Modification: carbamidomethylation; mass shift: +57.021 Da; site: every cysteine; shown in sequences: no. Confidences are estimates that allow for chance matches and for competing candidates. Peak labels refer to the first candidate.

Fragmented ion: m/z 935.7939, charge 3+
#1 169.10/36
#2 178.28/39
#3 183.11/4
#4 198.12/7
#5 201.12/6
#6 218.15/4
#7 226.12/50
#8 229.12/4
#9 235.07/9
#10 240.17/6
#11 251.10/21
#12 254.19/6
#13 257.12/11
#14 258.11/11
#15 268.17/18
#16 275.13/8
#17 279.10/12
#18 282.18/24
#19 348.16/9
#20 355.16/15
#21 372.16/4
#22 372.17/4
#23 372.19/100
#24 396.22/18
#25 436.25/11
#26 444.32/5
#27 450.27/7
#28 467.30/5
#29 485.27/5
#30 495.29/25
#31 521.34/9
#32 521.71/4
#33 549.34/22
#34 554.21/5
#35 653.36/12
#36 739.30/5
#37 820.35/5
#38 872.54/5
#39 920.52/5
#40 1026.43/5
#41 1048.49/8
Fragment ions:
y2 +QQ	275.13
y3 +P	372.19
y4 +I	485.27
y6 +PA	653.36
y9 +PAV	920.52
b2 +M[+15.9949]S	235.07
b3 +L	348.16
b6 +EDF	739.30
b9 +VGM	1026.43
y2-H2O	257.12
y2-NH3	258.11
y3-NH3	355.16
b7-H2O	820.35
internal-VPA	268.17
internal-PAL	282.18
internal-PALN	396.22
internal-PAVPA	436.25
internal-PALNV	495.29
internal-PAVPAI	549.34
Rank 1: M[+15.9949]SLEDFVGMFAM[+15.9949]PALNVPAVPAIPQQ
Chance of being right: 80%
Lower-ranked matches: M[+15.9949]SLEDFVGM[+15.9949]FAMPALNVPAVPAIPQQ [10%]
The peaks do not settle the modification site.
Protein match: Protein YdgA (ydgA, P77804)
Organism: Escherichia coli
Measured neutral mass: 2804.360 Da

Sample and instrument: Sample: Escherichia coli. Conditions of this sample: run type: fraction series; strain: K12; material: affinity pull-down eluate from cell lysate; genotype: SPA-tagged nusG; treatment: anti-FLAG pull-down, bait NusG; extract: sulfo-SDA crosslinked tryptic peptides, peptide size exclusion fraction; fraction: SEC fraction 06. The enzyme used for digestion was trypsin. The data come from Orbitrap Fusion Lumos.